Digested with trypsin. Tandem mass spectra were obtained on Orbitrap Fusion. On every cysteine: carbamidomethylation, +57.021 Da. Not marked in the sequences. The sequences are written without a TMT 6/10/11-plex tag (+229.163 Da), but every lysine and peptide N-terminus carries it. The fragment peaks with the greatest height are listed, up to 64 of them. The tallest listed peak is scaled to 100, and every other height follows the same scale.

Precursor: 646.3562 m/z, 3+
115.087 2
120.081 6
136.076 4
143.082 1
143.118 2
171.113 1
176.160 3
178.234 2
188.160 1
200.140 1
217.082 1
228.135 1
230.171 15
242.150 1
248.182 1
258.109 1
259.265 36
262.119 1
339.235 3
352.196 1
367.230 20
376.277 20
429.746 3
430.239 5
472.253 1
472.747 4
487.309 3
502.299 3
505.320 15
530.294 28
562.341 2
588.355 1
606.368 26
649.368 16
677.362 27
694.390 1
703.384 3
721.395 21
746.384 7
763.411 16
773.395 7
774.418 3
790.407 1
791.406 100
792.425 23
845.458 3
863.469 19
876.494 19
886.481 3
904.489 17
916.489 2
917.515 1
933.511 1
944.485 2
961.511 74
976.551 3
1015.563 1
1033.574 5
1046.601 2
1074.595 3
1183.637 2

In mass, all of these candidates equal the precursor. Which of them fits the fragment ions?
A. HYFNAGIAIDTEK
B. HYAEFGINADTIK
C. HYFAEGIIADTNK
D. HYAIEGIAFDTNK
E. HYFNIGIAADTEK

E (HYFNIGIAADTEK).

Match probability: 99%
Explained peaks:
- 115.087: internal AA-CO
- 120.081: F immonium
- 136.076: Y immonium
- 143.082: internal AA
- 143.118: internal IG-CO
- 171.113: internal IG
- 200.140: internal NI-CO
- 217.082: internal DT
- 228.135: internal NI
- 230.171: whole tag
- 242.150: internal GIA
- 258.109: internal AAD
- 262.119: internal FN
- 339.235: a1+
- 352.196: y4-H2O++
- 367.230: b1+
- 376.277: y1+
- 472.253: b6-H2O++
- 472.747: b6-NH3++
- 487.309: y2-H2O+
- 502.299: a2+
- 505.320: y2+
- 530.294: b2+
- 588.355: y3-H2O+
- 606.368: y3+
- 649.368: a3+
- 677.362: b3+
- 703.384: y4-H2O+
- 721.395: y4+
- 763.411: a4+
- 773.395: b4-H2O+
- 774.418: y5-H2O+
- 791.406: b4+
- 792.425: y5+
- 845.458: y6-H2O+
- 863.469: y6+
- 876.494: a5+
- 886.481: b5-H2O+
- 904.489: b5+
- 933.511: a6+
- 944.485: b6-NH3+
- 961.511: b6+
- 976.551: y7+
- 1015.563: y8-H2O+
- 1033.574: y8+
- 1046.601: a7+
- 1074.595: b7+